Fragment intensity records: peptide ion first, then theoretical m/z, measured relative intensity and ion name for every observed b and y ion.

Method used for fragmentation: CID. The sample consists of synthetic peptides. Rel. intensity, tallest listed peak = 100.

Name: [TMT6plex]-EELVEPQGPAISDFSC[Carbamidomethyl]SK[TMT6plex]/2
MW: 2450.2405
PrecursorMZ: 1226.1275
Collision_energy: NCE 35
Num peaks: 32
359.213 4 b1
376.276 1 y1
463.308 2 y2
488.255 25 b2
601.339 35 b3
623.338 3 y3
699.350 3 y11(2+)
700.408 41 b4
710.370 6 y4
811.906 5 y13(2+)
829.450 94 b5
857.439 33 y5
926.503 3 b6
972.466 7 y6
1054.562 14 b7
1059.498 29 y7
1111.583 9 b8
1172.582 7 y8
1208.636 2 b9
1243.619 2 y9
1279.673 5 b10
1340.672 19 y10
1392.757 9 b11
1397.693 27 y11
1479.789 2 b12
1525.752 2 y12
1594.816 11 b13
1622.805 100 y13
1741.885 2 b14
1751.847 13 y14
1850.916 5 y15
1964.000 3 y16

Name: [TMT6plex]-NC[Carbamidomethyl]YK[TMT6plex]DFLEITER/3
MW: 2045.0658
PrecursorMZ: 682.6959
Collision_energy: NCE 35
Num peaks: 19
344.213 3 b1
405.209 1 y3
504.244 4 b2
512.786 9 b4(2+)
518.293 16 y4
570.300 100 b5(2+)
643.834 14 b6(2+)
647.336 10 y5
667.307 10 b3
700.376 14 b7(2+)
760.420 5 y6
764.897 65 b8(2+)
771.922 6 y10(2+)
821.439 24 b9(2+)
851.937 8 y11(2+)
871.963 7 b10(2+)
907.488 37 y7
936.484 35 b11(2+)
1022.515 3 y8

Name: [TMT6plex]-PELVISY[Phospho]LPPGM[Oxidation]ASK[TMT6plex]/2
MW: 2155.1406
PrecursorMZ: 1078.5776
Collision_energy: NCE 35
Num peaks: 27
376.276 13 y1
456.266 15 b2
463.308 7 y2
534.345 6 y3
569.350 20 b3
644.814 1 y9(2+)
668.418 41 b4
681.380 3 y4
738.402 5 y5
781.502 32 b5
794.406 2 y12(2+)
835.455 7 y6
850.948 12 y13(2+)
868.534 59 b6
915.470 13 y14(2+)
932.507 100 y7
1045.591 14 y8
1111.564 11 b7
1224.648 70 b8
1288.621 4 y9
1321.701 3 b9
1375.653 12 y10
1475.775 2 b11
1488.737 8 y11
1587.806 2 y12
1622.810 2 b12
1700.890 3 y13

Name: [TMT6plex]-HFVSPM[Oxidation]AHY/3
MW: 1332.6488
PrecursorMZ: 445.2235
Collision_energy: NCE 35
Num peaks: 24
182.081 9 y1
184.118 2 b1(2+)
257.652 34 b2(2+)
269.110 1 y4(2+)
307.187 72 b3(2+)
317.636 62 y5(2+)
319.140 5 y2
350.703 75 b4(2+)
361.152 68 y6(2+)
367.229 61 b1
390.177 8 y3
399.229 3 b5(2+)
410.687 3 y7(2+)
472.747 12 b6(2+)
484.221 5 y8(2+)
508.265 7 b7(2+)
514.298 70 b2
537.213 4 y4
576.795 34 b8(2+)
613.366 34 b3
634.265 71 y5
700.398 19 b4
721.297 100 y6
820.366 6 y7

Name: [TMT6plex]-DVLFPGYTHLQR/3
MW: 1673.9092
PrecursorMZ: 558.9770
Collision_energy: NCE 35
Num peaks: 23
175.119 2 y1
277.164 5 y4(2+)
303.178 5 y2
327.688 7 y5(2+)
345.197 4 b1
409.219 6 y6(2+)
416.262 13 y3
437.730 3 y7(2+)
444.266 25 b2
486.257 100 y8(2+)
616.333 3 y10(2+)
630.335 10 b9(2+)
654.368 17 y5
665.867 8 y11(2+)
686.877 5 b10(2+)
704.418 62 b4
750.906 7 b11(2+)
817.432 5 y6
858.492 9 b6
874.453 10 y7
971.506 12 y8
1021.556 3 b7
1122.603 2 b8

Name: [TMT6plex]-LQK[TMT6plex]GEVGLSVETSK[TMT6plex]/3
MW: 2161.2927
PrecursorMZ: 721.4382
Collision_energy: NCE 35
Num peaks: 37
343.254 5 b1
376.276 22 y1
414.789 6 b3(2+)
443.300 6 b4(2+)
463.308 24 y2
471.313 4 b2
496.795 1 y7(2+)
507.821 76 b5(2+)
557.355 40 b6(2+)
564.355 61 y3
574.840 1 y9(2+)
585.866 84 b7(2+)
639.361 6 y10(2+)
642.408 100 b8(2+)
667.872 2 y11(2+)
685.924 78 b9(2+)
693.398 63 y4
735.458 22 b10(2+)
792.466 37 y5
799.980 85 b11(2+)
828.571 8 b3
846.501 19 y12(2+)
850.503 25 b12(2+)
879.498 58 y6
885.592 8 b4
894.019 13 b13(2+)
910.530 16 y13(2+)
992.583 8 y7
1014.635 6 b5
1049.604 26 y8
1113.703 4 b6
1148.672 9 y9
1170.725 3 b7
1277.715 1 y10
1283.809 6 b8
1334.736 2 y11
1370.841 1 b9

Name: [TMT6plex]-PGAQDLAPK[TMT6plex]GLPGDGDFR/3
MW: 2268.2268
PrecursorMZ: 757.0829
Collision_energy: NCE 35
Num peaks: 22
305.135 2 y5(2+)
322.187 38 y2
455.282 2 b3
494.236 10 y4
583.340 2 b4
668.903 3 b9(2+)
694.380 16 y11(2+)
697.414 5 b10(2+)
698.367 26 b5
729.899 3 y12(2+)
763.337 3 y7
786.441 24 y13(2+)
811.451 4 b6
830.993 2 b13(2+)
843.954 1 y14(2+)
882.488 9 b7
888.506 39 b14(2+)
933.442 2 y9
972.013 1 y17(2+)
974.531 100 b16(2+)
1048.065 3 b17(2+)
1387.753 1 y11

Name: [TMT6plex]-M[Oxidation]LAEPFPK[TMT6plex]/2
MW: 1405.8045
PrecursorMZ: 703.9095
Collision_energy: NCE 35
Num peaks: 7
473.328 83 y2
561.327 17 b3
717.450 100 y4
846.492 17 y5
917.529 17 y6
934.491 17 b6
1030.613 17 y7

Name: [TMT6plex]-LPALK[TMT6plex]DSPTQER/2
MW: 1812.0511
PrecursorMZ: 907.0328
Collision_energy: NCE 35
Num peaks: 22
343.254 17 b1
359.180 7 y6(2+)
511.344 2 b3
533.268 1 y4
548.860 1 b6(2+)
595.322 1 y8(2+)
624.428 2 b4
630.321 6 y5
651.864 2 y9(2+)
687.383 2 y10(2+)
717.353 100 y6
735.909 37 y11(2+)
755.456 5 b10(2+)
819.977 8 b11(2+)
832.380 5 y7
981.686 5 b5
1096.713 92 b6
1183.745 5 b7
1189.637 5 y8
1302.721 2 y9
1470.811 41 y11
1638.947 8 b11

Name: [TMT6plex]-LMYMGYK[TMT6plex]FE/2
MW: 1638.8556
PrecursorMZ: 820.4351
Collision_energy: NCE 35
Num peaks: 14
343.254 34 b1
474.295 36 b2
637.358 41 b3
652.387 21 y3
673.374 100 b7(2+)
746.908 55 b8(2+)
768.399 37 b4
815.450 3 y4
825.420 8 b5
872.472 52 y5
988.483 15 b6
1003.512 48 y6
1166.575 49 y7
1297.616 58 y8

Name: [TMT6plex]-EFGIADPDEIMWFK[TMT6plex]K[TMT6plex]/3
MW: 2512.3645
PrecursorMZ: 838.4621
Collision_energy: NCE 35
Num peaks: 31
359.213 8 b1
367.270 1 y2(2+)
376.276 7 y1
440.805 4 y3(2+)
506.281 5 b2
533.844 12 y4(2+)
563.303 9 b3
599.365 7 y5(2+)
655.907 13 y6(2+)
676.387 12 b4
720.428 28 y7(2+)
733.534 10 y2
747.424 11 b5
777.941 1 y8(2+)
826.468 86 y9(2+)
862.451 100 b6
880.602 15 y3
883.981 6 y10(2+)
919.500 10 y11(2+)
976.042 2 y12(2+)
1004.553 9 y13(2+)
1066.681 15 y4
1069.555 9 b14(2+)
1074.531 12 b8
1078.087 15 y14(2+)
1197.722 9 y5
1203.573 8 b9
1310.806 1 y6
1316.657 3 b10
1447.698 3 b11
1651.928 2 y9

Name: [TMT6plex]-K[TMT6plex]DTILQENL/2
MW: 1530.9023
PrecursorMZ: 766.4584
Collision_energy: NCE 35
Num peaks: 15
458.797 7 b4(2+)
503.246 2 y4
515.339 9 b5(2+)
579.368 28 b6(2+)
587.428 3 b1
616.330 2 y5
643.890 50 b7(2+)
700.911 100 b8(2+)
702.455 43 b2
803.503 3 b3
830.462 2 y7
916.587 10 b4
1029.671 11 b5
1157.729 5 b6
1286.772 2 b7

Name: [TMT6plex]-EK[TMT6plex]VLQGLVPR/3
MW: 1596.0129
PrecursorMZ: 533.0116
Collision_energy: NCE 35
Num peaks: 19
175.119 6 y1
272.172 11 y2
359.213 30 b1
371.240 3 y3
408.273 52 b3(2+)
464.815 61 b4(2+)
484.324 4 y4
528.845 18 b5(2+)
541.346 20 y5
557.355 55 b6(2+)
613.897 100 b7(2+)
619.911 28 y9(2+)
663.431 52 b8(2+)
669.404 24 y6
711.958 10 b9(2+)
782.488 16 y7
815.539 1 b3
881.557 4 y8
928.623 2 b4